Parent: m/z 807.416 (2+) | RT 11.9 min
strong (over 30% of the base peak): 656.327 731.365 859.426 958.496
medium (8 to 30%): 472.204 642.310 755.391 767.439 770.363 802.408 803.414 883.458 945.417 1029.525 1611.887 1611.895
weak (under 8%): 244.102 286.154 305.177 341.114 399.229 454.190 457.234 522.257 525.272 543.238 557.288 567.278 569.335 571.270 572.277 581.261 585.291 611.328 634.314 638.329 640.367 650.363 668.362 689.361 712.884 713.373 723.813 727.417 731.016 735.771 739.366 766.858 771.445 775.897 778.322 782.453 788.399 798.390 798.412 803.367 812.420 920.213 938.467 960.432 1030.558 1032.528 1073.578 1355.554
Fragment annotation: [(634.314, "y6"), (731.365, "y7 +P"), (802.408, "y8 +A"), (859.426, "y9 +G"), (958.496, "y10 +V"), (1029.525, "y11 +A"), (472.204, "b5"), (585.291, "b6 +L"), (656.327, "b7 +A"), (755.391, "b8 +V"), (812.420, "b9 +G"), (883.458, "b10 +A"), (286.154, "y2-H2O"), (712.884, "y15-NH3++"), (454.190, "b5-H2O"), (567.278, "b6-H2O"), (798.412, "prec-H2O++")]
Possible identities:
1. DGALDLAVGAPSVGSER: 90%
Mods: none
Calculated mass: 1612.8057 Da
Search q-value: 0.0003

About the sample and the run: Peptides were generated by digestion with trypsin.